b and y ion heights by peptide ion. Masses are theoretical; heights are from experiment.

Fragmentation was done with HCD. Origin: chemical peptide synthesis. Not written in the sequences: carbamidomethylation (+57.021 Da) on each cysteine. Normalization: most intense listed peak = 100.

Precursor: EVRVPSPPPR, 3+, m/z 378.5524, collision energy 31
175.119, 19.58 (y1); 185.116, 2.37 (y3^2+); 229.118, 0.27 (b2); 233.642, 14.62 (y4^2+); 242.648, 0.26 (b4^2+)
272.172, 13.93 (y2); 291.174, 1.39 (b5^2+); 325.685, 1.07 (y6^2+); 334.690, 0.24 (b6^2+); 369.224, 49.93 (y3)
385.219, 7.61 (b3); 453.269, 4.33 (y8^2+); 466.277, 100.00 (y4); 484.288, 13.09 (b4); 502.804, 2.09 (y9^2+)
553.309, 6.24 (y5); 650.362, 19.75 (y6); 668.373, 10.38 (b6)

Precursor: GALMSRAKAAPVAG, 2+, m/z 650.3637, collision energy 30
129.066, 3.95 (b2); 147.076, 4.69 (y2); 242.150, 31.81 (b3); 246.145, 3.07 (y3); 343.198, 81.35 (y4)
373.190, 2.90 (b4); 414.235, 14.64 (y5); 443.750, 3.62 (b9^2+); 464.272, 3.13 (y10^2+); 479.269, 19.06 (b10^2+)
485.272, 4.75 (y6); 527.795, 20.43 (b11^2+); 529.792, 3.67 (y11^2+); 577.329, 64.94 (b12^2+); 586.334, 11.60 (y12^2+)
612.848, 49.61 (b13^2+); 616.324, 6.44 (b6); 621.853, 2.49 (y13^2+); 684.404, 2.61 (y8); 687.361, 8.81 (b7)
815.456, 21.62 (b8); 886.493, 24.39 (b9); 927.537, 7.23 (y10); 957.530, 100.00 (b10); 1058.578, 5.81 (y11)
1153.651, 2.51 (b12)

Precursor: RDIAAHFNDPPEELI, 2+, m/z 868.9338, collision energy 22
272.135, 3.23 (b2); 456.257, 3.73 (b4); 527.294, 8.25 (b5); 600.324, 4.50 (y5); 664.353, 10.55 (b6)
682.323, 14.00 (b12^2+); 697.377, 98.10 (y6); 746.844, 52.25 (b13^2+); 803.386, 52.78 (b14^2+); 811.421, 6.57 (b7)
812.404, 3.98 (y7); 925.464, 9.68 (b8); 1040.491, 100.00 (b9); 1210.574, 5.57 (y10)